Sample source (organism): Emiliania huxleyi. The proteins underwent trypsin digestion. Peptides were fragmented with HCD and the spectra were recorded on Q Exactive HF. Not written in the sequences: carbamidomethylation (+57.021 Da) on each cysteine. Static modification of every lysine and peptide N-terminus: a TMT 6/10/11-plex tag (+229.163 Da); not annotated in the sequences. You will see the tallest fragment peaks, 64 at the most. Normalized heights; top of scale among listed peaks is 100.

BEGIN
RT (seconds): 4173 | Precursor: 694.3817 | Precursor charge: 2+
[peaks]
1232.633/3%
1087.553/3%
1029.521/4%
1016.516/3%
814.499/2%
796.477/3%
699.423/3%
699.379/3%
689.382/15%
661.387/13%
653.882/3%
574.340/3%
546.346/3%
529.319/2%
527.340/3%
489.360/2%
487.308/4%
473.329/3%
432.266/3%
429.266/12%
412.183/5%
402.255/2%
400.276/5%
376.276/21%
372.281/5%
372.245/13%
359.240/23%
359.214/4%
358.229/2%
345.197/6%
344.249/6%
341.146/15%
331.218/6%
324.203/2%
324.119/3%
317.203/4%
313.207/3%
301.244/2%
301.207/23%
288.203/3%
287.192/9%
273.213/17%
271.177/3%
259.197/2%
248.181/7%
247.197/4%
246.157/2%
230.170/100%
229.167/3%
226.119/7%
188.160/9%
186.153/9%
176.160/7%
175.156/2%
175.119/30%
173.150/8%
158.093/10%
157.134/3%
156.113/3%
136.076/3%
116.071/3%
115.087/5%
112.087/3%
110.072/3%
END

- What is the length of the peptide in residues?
  A total of 11 residues.

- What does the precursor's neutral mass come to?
  1386.749 Da; that is (m/z − 1.00728) times 2.

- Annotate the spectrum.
  175.119 is y1+ +R, 288.203 is y2+ +L, 359.240 is y3+ +A, 699.379 is y6+ +PQD, 1016.516 is y9+ +GPY, 1087.553 is y10+ +A, 301.207 is b1+ +A, 372.245 is b2+ +A, 429.266 is b3+ +G, 689.382 is b5+ +PY, 1029.521 is b8+ +PQD, 158.093 is y1-NH3+, 271.177 is y2-NH3+, 273.213 is a1+, 344.249 is a2+, 661.387 is a5+, 226.119 is int(AGP), 341.146 is int(PQD), 412.183 is int(PQDA), 112.087 is immonium R-NH3, 136.076 is immonium Y, 230.170 is whole tag

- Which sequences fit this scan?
  AAGPYPQDALR (prob. 99%)

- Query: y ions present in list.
  y1, y2, y3, y6, y9 and y10.

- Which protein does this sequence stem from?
  Intron-binding protein aquarius (EHUX00137_LOCUS34260, A0A7S3WTV0), residues 26 to 36; number of other genes with the same peptide: 2.

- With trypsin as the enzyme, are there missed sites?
  No.